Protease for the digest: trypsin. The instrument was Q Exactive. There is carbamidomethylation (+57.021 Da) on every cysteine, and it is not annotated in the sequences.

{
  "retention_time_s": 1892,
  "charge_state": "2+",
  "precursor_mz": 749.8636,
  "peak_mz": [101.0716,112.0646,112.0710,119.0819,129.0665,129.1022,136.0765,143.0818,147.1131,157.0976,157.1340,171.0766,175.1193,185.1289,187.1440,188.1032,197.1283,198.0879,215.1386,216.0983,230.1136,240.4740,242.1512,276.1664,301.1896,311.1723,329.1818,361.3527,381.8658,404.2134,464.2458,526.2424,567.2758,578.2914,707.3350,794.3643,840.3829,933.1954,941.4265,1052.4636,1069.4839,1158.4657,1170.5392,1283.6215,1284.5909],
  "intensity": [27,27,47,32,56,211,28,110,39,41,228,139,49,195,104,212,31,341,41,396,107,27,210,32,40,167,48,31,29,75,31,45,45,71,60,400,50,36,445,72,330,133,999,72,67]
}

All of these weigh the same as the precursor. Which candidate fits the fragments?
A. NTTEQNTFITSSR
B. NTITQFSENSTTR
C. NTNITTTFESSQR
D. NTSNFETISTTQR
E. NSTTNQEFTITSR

The answer is NTITQFSENSTTR, option B.

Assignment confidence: 99%
Explained peaks: 1170.5392 (y10), 941.4265 (y8), 794.3643 (y7), 216.0983 (b2), 198.0879 (b2-H2O), 1069.4839 (y9), 188.1032 (a2), 311.1723 (b3-H2O), 230.1136 (int(TQ)), 187.1440 (int(TI-CO)), 1283.6215 (y11), 1052.4636 (y9-NH3), 578.2914 (y5), 707.3350 (y6), 175.1193 (y1), 329.1818 (b3), 526.2424 (y9-H2O^2+), 215.1386 (int(TI)), 301.1896 (a3), 276.1664 (y2), 197.1283 (int(TI-H2O)), 464.2458 (y4), 101.0716 (Imm-Q)